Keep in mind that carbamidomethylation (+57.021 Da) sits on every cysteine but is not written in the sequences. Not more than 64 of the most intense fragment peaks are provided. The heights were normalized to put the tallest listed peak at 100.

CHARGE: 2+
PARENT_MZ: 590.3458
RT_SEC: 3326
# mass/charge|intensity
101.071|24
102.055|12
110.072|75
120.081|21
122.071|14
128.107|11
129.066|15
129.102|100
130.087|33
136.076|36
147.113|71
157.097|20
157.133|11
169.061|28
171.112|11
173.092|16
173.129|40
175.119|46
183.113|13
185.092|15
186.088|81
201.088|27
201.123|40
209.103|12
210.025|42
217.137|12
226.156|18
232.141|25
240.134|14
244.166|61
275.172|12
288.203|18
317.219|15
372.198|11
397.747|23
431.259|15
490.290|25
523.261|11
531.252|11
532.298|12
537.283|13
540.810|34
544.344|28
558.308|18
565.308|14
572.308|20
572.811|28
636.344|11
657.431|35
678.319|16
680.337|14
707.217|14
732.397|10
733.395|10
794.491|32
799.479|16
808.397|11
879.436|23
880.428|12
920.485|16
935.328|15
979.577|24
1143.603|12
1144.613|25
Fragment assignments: 147.113 y1 +K; 317.219 y3 +GL; 431.259 y4 +N; 544.344 y5 +L; 657.431 y6 +L; 794.491 y7 +H; 397.747 y7²⁺; 979.577 y9 +GQ; 490.290 y9²⁺; 540.810 y10²⁺ +T; 201.123 b2 +VT; 523.261 b5 +GQH; 636.344 b6 +L; 920.485 b9 +LNG; 129.102 y1-H2O; 130.087 y1-NH3; 532.298 y10-NH3²⁺; 183.113 b2-H2O; 240.134 b3-H2O; 732.397 b7-NH3; 173.129 a2; 101.071 Imm-Q; 110.072 Imm-H
Call: VTGQHLLNGLK 99%
Modifications: none
Error: -0.1 ppm
Intensity explained: 45%
Bond coverage: 9 of 10
Order taken from the database: G3-Q4

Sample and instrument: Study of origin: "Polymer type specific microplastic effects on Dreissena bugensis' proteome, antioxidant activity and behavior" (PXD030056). The sample analysed here came from Dreissena rostriformis bugensis. Digestive gland lysed in urea/thiourea/CHAPS buffer, sonicated, reduced, alkylated and trypsin-digested in solution; nano-LC on PepMap C18 (50 cm) with 170 min gradient; Q Exactive HF-X data-dependent acquisition, top 15. Digestion protease: trypsin. Note that the instrument was Q Exactive HF-X.